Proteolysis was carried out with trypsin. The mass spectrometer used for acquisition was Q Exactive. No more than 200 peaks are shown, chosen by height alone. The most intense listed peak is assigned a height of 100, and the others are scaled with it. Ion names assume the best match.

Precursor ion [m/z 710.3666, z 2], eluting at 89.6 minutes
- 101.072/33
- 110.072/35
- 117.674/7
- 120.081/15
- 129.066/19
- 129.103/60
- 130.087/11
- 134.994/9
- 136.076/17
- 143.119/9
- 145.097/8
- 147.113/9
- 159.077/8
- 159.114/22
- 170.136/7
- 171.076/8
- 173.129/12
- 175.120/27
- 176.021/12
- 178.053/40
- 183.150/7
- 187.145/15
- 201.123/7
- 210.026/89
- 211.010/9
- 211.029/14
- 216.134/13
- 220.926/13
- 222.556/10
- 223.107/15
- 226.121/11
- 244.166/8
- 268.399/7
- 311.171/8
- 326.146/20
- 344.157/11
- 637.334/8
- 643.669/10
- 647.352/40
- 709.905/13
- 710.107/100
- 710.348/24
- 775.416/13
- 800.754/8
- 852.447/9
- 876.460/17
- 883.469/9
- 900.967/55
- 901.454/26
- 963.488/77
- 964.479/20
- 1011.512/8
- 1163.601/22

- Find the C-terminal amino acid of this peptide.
  R = arginine.

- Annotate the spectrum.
  m/z 175.120: y1
m/z 647.352: y5
m/z 775.416: y6
m/z 876.460: y7
m/z 963.488: y8
m/z 1163.601: y10
m/z 129.066: b2
m/z 344.157: b4
m/z 637.334: y11-H2O 2+
m/z 326.146: b4-H2O
m/z 101.072: a2
m/z 120.081: Imm-F

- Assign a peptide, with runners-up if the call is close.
  GAQSISTQPFLDR
Match confidence: firm, 99%
Other contenders: none close

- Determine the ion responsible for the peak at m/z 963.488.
  The peak at m/z 963.488 comes from y8, that is, the last 8 residues (STQPFLDR), charge 1+.

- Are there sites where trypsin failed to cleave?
  Zero missed sites.